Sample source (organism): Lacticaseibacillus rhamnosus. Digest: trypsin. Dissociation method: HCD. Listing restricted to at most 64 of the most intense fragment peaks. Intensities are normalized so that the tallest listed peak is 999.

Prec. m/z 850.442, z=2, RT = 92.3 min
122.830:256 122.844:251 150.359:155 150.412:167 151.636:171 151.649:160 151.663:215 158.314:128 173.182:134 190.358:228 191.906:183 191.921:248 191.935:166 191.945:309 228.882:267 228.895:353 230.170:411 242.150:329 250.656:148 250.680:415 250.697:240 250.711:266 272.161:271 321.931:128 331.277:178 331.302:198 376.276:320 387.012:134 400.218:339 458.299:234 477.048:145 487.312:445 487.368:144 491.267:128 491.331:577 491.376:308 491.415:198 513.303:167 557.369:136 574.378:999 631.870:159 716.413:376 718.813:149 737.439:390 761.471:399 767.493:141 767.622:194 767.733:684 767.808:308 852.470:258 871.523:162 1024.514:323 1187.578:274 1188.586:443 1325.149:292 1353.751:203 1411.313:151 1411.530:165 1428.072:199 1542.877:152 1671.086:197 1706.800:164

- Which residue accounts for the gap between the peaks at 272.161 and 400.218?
  The match is glutamine (Q): gap 128.057, residue mass 128.059.

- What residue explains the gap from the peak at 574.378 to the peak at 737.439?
  The step is 163.061; tyrosine (Y) has residue mass 163.063 and matches it.

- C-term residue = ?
  Lysine, written K.

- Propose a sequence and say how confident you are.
  TGLQIYGDDYPTK(tmt)
Certainty: 0.99

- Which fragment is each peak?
  * 230.170 = tag ion
* 272.161 = b3
* 376.276 = y1
* 400.218 = b4
* 513.303 = b5
* 574.378 = y3
* 737.439 = y4
* 852.470 = y5
* 1024.514 = y7
* 1187.578 = y8

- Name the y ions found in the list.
  y1, y3, y4, y5, y7 and y8.